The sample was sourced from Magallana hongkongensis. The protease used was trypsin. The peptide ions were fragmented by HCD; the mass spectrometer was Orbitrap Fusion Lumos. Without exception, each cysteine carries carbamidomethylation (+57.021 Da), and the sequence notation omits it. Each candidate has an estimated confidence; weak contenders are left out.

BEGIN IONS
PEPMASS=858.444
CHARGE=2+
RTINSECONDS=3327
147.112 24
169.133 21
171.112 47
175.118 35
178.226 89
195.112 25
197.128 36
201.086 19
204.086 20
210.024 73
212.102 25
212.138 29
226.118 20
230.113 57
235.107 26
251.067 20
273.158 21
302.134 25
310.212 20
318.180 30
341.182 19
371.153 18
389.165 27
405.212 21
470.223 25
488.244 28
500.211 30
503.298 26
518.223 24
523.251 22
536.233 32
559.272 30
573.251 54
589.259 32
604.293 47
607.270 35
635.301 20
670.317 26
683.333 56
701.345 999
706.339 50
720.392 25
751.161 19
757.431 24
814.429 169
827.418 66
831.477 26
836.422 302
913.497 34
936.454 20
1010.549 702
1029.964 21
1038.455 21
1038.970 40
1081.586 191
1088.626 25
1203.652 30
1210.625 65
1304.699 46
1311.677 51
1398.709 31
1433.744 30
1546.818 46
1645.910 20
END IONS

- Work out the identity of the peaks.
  {"y1 +K": 147.112, "y6": 604.293, "y7 +P": 701.345, "y8 +L": 814.429, "y9 +V": 913.497, "y10 +P": 1010.549, "y11 +A": 1081.586, "y12 +E": 1210.625, "y13 +T": 1311.677, "y14 +S": 1398.709, "b2 +VA": 171.112, "b3 +F": 318.180, "b4 +S": 405.212, "b6 +TE": 635.301, "b7 +A": 706.339, "y3-H2O": 273.158, "y7-H2O": 683.333, "int. PV-CO": 169.133, "int. PP": 195.112, "int. PV": 197.128, "int. EA": 201.086, "int. FS": 235.107, "int. TEA": 302.134, "int. PVL": 310.212, "int. PSEG": 371.153, "int. STEA": 389.165}

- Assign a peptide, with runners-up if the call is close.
  VAFSTEAPVLPPSEGSK
ID confidence: 99%
Competing matches: none

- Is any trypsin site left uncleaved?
  Zero missed sites.